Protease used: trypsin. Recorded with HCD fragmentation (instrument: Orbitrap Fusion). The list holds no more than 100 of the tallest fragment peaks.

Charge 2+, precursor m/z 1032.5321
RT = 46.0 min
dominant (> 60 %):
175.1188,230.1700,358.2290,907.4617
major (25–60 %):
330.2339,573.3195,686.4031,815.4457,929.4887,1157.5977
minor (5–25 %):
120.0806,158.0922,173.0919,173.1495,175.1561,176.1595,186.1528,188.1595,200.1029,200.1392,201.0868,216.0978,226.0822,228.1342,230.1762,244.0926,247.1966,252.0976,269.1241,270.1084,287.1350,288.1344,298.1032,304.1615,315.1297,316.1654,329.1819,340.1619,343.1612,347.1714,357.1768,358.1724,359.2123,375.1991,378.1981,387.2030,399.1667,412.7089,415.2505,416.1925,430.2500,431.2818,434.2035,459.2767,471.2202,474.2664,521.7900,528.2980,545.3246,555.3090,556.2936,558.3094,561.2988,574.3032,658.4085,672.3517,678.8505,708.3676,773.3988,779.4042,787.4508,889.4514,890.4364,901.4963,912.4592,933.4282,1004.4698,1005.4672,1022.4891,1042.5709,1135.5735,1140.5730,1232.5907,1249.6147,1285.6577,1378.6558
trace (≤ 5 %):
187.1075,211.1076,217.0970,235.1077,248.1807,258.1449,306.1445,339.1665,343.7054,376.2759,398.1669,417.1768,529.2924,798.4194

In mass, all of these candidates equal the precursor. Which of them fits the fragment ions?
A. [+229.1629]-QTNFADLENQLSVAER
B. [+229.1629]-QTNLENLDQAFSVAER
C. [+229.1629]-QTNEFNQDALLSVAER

B, which is [+229.1629]-QTNLENLDQAFSVAER.

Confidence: confident
Matched peaks:
- y1, 175.12
- y2, 304.16
- y3, 375.20
- y4, 474.27
- y5, 561.30
- y6, 708.37
- y7, 779.40
- y8, 907.46
- y9, 1022.49
- y10, 1135.57
- y11, 1249.61
- y12, 1378.66
- b1, 358.23
- b2, 459.28
- b3, 573.32
- b4, 686.40
- b5, 815.45
- b6, 929.49
- b7, 1042.57
- b8, 1157.60
- b9, 1285.66
- y1-NH3, 158.09
- y2-NH3, 287.14
- y3-NH3, 358.17
- y8-H2O, 889.45
- y8-NH3, 890.44
- y9-H2O, 1004.47
- y9-NH3, 1005.47
- y11-NH3, 1232.59
- b3-H2O, 555.31
- b3-NH3, 556.29
- b5-NH3, 798.42
- b6-NH3, 912.46
- b8-NH3, 1140.57
- a1, 330.23
- a2, 431.28
- a3, 545.32
- a4, 658.41
- a5, 787.45
- a6, 901.50
- internal AE-CO, 173.09
- internal SV, 187.11
- internal QA, 200.10
- internal NL-CO, 200.14
- internal AE, 201.09
- internal TN, 216.10
- internal FS-H2O, 217.10
- internal EN-H2O, 226.08
- internal NL, 228.13
- internal FS, 235.11
- internal EN, 244.09
- internal SVA, 258.14
- internal AFS-H2O, 288.13
- internal AFS, 306.14
- internal DQA, 315.13
- internal TNL, 329.18
- internal NLE-H2O, 339.17
- internal NLD, 343.16
- internal QAF, 347.17
- internal NLE, 357.18
- internal QAFS, 434.20
- internal NLEN, 471.22
- imm(F), 120.08
- cleaved tag, 230.17
Apparently also in the isolation window: [+229.1629]-EAQNTC[+57.0215]AMLTTFNEVDM[+15.9949]SNIQEM[+15.9949]R, 3+, precursor 1032.13. Ions: b2 430.25, b3 558.31, b4 672.35, b5 773.40, b6 933.43